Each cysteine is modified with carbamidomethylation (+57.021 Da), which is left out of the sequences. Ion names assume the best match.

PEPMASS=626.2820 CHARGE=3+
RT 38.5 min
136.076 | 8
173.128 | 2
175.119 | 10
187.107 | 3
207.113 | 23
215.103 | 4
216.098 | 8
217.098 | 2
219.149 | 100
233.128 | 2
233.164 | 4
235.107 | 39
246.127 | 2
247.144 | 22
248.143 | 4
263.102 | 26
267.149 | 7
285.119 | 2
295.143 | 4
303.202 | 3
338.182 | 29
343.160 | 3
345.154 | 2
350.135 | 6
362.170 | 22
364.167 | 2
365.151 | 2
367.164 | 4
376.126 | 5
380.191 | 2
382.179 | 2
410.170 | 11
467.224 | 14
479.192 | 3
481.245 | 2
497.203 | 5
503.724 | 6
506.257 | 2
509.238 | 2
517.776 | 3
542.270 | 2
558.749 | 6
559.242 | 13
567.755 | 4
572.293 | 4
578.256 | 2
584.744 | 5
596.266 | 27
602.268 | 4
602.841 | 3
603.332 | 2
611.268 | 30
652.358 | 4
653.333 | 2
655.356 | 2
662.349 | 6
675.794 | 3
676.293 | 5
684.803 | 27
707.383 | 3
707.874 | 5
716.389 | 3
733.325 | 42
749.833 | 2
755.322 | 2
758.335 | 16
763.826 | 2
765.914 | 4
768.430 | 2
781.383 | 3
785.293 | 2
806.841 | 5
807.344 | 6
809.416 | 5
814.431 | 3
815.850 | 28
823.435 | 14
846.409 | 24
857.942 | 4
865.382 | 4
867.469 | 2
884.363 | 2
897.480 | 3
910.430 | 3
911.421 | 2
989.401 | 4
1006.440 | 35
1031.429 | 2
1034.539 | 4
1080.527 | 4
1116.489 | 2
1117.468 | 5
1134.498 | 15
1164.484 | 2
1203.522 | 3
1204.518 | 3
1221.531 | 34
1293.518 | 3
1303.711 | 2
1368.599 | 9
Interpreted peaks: Imm-Y = 136.076; y1+ = 175.119; int(VD-CO) = 187.107; int(FS-CO) = 207.113; int(VD) = 215.103; int(SQ) = 216.098; int(FS-H2O) = 217.098; a2+ = 219.149; int(FS) = 235.107; b2+ = 247.144; int(DF) = 263.102; int(FF-CO) = 267.149; int(FF) = 295.143; y2+ = 338.182; b3+ = 362.170; y5++ = 367.164; int(SQC) = 376.126; int(LHE) = 380.191; int(DFF) = 410.170; y3+ = 467.224; a4+ = 481.245; int(DFFS) = 497.203; y7++ = 503.724; b4+ = 509.238; y8-H2O++ = 558.749; y8-NH3++ = 559.242; y8++ = 567.755; y4-H2O+ = 578.256; y4+ = 596.266; y9-H2O++ = 602.268; y9++ = 611.268; y10-H2O++ = 675.794; y10-NH3++ = 676.293; y10++ = 684.803; y5+ = 733.325; y11++ = 758.335; y12-H2O++ = 806.841; y12-NH3++ = 807.344; y12++ = 815.850; y6+ = 846.409; y13++ = 865.382; y7+ = 1006.440; b8+ = 1031.429; y8-H2O+ = 1116.489; y8-NH3+ = 1117.468; y8+ = 1134.498; y9-H2O+ = 1203.522; y9-H2O+ M+1 = 1204.518; y9+ = 1221.531; y10+ = 1368.599
Proposed sequence: FVDFFSQCLHEEYR
Certainty: 99%
Not ruled out: n/a
Chemical formula: C86H117N21O25S
Explained intensity: 82%
Backbone bonds with an ion: 13 of 13
Protein match: Very-long-chain 3-oxoacyl-CoA reductase (HSD17B12, Q53GQ0)
Protein's organism: Homo sapiens
Neutral mass: 1875.824 Da
Order not shown by the fragments: none

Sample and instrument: Sample organism: Homo sapiens. Recorded for this sample: run type: fraction series; strain: Hep3B; material: cells; health: hepatocellular carcinoma; method: Q Exactive, data-dependent LC-MS/MS; fraction: fraction 14. How were the ions fragmented? By HCD.